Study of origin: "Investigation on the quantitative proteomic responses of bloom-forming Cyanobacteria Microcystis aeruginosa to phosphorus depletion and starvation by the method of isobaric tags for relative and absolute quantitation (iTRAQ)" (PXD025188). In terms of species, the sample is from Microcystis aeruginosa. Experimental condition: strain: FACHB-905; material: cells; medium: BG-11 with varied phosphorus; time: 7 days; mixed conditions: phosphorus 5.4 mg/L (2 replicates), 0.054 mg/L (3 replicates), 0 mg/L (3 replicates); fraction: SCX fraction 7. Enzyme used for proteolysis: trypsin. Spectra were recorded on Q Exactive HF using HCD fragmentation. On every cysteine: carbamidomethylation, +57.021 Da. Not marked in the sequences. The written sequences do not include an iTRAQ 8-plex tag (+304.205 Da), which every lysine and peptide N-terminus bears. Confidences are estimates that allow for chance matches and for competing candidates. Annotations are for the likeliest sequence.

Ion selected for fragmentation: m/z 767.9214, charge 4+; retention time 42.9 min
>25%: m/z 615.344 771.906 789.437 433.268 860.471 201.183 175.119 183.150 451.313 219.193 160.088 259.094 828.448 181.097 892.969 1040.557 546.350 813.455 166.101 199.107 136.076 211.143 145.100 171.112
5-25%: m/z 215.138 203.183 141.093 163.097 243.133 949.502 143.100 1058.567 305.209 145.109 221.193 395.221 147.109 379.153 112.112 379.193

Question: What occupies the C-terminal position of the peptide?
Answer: It is arginine (R).

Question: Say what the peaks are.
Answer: y10²⁺ = 615.344 | y13²⁺ = 771.906 | b4 = 789.437 | b1 = 433.268 | b5 = 860.471 | y1 = 175.119 | internal LP-CO = 183.150 | y14²⁺ = 828.448 | internal PT-H2O = 181.097 | y15²⁺ = 892.969 | b7-H2O = 1040.557 | b2 = 546.350 | y7 = 813.455 | internal PT = 199.107 | Y immonium = 136.076 | internal LP = 211.143 | internal PT-CO = 171.112 | internal TI = 215.138 | internal LE = 243.133 | y16²⁺ = 949.502 | b7 = 1058.567 | cleaved tag = 305.209

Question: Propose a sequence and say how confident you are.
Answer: QLQDAPTILELPTDYPRPPIPSFR
Probability: 99%

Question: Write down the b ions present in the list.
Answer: b1, b2, b4, b5 and b7.

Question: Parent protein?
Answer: McnE protein (mcnE, B0JJW8), residues 271 to 294.